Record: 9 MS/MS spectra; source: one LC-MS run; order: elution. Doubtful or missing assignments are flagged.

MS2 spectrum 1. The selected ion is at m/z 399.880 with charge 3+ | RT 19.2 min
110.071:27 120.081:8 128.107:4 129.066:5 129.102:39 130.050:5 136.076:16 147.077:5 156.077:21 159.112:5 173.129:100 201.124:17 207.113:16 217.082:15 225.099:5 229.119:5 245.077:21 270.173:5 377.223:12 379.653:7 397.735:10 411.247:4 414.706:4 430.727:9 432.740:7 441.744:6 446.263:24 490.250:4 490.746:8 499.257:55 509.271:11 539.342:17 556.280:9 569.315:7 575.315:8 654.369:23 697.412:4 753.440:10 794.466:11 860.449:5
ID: no confident match

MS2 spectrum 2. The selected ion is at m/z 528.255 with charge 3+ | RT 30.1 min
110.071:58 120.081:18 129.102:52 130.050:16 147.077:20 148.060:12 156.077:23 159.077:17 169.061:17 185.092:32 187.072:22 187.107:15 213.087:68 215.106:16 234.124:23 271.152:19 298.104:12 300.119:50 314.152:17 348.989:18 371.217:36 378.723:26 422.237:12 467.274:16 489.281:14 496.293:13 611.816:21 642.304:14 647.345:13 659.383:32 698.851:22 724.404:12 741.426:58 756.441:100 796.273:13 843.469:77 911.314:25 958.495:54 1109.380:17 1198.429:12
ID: EGETPPCQPGVGKGQV [uncertain]
Interpreted peaks: 159.08 = a2, 169.06 = b2-H2O, 187.07 = b2, 298.10 = b3-H2O, 371.22 = y8²⁺, 698.85 = y14²⁺, 724.40 = y8-NH3, 741.43 = y8
Further peaks fit a co-eluting peptide: PDSPGLNRTV, charge 2, m/z 528.28; its peaks: 213.09 = b2, 300.12 = b3, 489.28 = y4, 659.38 = y6, 756.44 = y7, 843.47 = y8, 958.50 = y9

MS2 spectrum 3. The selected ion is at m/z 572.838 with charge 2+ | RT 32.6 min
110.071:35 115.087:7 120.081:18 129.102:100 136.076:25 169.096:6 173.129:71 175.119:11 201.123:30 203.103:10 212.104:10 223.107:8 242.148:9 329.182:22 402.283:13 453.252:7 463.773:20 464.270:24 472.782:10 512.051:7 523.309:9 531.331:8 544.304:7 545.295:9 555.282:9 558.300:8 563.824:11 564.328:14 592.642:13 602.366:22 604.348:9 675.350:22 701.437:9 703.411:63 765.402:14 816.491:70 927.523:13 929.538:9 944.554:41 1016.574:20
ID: SLQLTAEKRV [secure]
Species: Homo sapiens; Residues the ladder does not order: S1-L2, K8-V10
Interpreted peaks: 173.13 = a2, 201.12 = b2, 242.15 = int(LQ), 329.18 = b3, 402.28 = y3, 463.77 = y8-H2O²⁺, 464.27 = y8-NH3²⁺, 472.78 = y8²⁺, 531.33 = y4, 564.33 = p-NH3²⁺, 602.37 = y5, 703.41 = y6, 816.49 = y7, 927.52 = y8-NH3, 944.55 = y8

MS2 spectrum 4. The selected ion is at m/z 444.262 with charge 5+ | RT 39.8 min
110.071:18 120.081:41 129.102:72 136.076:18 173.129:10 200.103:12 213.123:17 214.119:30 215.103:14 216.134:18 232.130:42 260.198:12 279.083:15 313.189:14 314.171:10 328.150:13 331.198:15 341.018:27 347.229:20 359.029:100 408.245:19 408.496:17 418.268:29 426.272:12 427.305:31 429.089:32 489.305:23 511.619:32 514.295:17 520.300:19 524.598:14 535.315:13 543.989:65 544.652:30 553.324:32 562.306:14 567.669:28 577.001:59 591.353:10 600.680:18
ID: RIYELRNKERISVAAASKL [probable]
Species: Homo sapiens; Residues the ladder does not order: R1-E4, L5-S12, K18-L19
Interpreted peaks: 136.08 = imm Y, 214.12 = int(AAA), 260.20 = y2, 313.19 = int(VAAA), 347.23 = y3, 418.27 = y4, 489.31 = y5, 520.30 = b12³⁺, 553.32 = b13³⁺, 562.31 = b4, 577.00 = b14³⁺, 600.68 = b15³⁺

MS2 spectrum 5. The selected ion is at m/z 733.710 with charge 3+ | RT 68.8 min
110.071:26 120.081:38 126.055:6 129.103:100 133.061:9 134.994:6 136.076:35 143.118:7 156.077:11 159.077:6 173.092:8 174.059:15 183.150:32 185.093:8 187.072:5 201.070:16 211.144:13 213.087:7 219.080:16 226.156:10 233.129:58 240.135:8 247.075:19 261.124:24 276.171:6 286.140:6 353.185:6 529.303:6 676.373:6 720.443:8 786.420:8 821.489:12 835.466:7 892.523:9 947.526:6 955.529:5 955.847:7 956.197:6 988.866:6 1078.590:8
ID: no reliable match

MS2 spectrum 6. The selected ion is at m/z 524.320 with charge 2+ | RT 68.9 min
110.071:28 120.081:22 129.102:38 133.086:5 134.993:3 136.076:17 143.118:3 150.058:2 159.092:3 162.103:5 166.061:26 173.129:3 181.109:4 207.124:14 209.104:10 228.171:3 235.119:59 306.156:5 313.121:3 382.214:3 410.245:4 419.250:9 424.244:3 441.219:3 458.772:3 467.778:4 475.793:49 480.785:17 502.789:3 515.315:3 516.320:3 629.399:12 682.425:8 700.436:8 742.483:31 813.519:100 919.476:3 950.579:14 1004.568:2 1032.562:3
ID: PHAILRLDL [secure]
Residues the ladder does not order: L5-D8
Interpreted peaks: 110.07 = imm H, 181.11 = int(HA-CO), 207.12 = a2, 209.10 = int(HA), 235.12 = b2, 306.16 = b3, 458.77 = b8²⁺, 475.79 = y8²⁺, 515.32 = p-H2O²⁺, 629.40 = y5, 742.48 = y6, 813.52 = y7, 950.58 = y8

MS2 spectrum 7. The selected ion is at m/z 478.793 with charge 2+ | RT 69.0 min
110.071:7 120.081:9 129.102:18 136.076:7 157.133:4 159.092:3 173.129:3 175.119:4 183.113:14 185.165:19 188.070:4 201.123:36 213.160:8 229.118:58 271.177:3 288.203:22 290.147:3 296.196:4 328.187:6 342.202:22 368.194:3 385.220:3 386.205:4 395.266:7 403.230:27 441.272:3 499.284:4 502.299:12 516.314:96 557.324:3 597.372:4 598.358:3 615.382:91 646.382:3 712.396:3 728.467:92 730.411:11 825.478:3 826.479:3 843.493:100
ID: IDLVLDRI [secure]
Residues the ladder does not order: none
Interpreted peaks: 185.17 = int(LV-CO), 201.12 = a2, 213.16 = int(LV), 229.12 = b2, 271.18 = y2-NH3, 288.20 = y2, 328.19 = int(DLV), 342.20 = b3, 385.22 = y3-H2O, 386.21 = y3-NH3, 403.23 = y3, 441.27 = b4, 499.28 = y4-NH3, 516.31 = y4, 597.37 = y5-H2O, 598.36 = y5-NH3, 615.38 = y5, 728.47 = y6, 825.48 = b7, 843.49 = y7

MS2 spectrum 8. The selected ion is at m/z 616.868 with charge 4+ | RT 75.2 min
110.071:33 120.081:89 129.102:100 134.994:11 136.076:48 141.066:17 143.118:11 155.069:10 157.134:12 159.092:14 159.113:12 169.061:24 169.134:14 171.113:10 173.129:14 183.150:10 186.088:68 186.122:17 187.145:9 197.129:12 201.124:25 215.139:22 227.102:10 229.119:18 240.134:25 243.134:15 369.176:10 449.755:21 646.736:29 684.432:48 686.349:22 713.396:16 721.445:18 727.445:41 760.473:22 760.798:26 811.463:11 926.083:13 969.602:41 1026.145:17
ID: ANVELSSLARLPSLNKLRKLEL [uncertain]
Interpreted peaks: 169.06 = b2-NH3, 186.09 = b2, 243.13 = y2-H2O, 646.74 = y17³⁺, 684.43 = y18³⁺, 727.45 = y19³⁺, 760.47 = y20³⁺, 926.08 = y16²⁺, 969.60 = y17²⁺, 1026.15 = y18²⁺

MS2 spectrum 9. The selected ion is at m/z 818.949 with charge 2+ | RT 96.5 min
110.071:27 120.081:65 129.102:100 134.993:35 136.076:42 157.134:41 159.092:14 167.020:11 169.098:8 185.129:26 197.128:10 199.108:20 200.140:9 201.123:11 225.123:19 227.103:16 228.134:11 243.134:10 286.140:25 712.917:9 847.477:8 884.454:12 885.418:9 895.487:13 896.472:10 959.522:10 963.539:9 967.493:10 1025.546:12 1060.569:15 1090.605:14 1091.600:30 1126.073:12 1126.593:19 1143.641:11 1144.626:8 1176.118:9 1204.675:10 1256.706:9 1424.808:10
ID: no reliable match

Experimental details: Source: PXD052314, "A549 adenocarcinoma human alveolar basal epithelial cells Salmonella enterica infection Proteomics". The study's record names Escherichia coli and Homo sapiens. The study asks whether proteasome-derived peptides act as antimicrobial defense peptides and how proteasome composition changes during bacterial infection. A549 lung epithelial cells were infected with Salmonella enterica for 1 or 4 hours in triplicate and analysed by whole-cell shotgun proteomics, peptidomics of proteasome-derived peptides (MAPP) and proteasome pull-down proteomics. Sample details: strain: A549; material: cells. The experiment did not involve protease digestion of the sample. Instrument used: Orbitrap Exploris 480. Fragmentation used: HCD.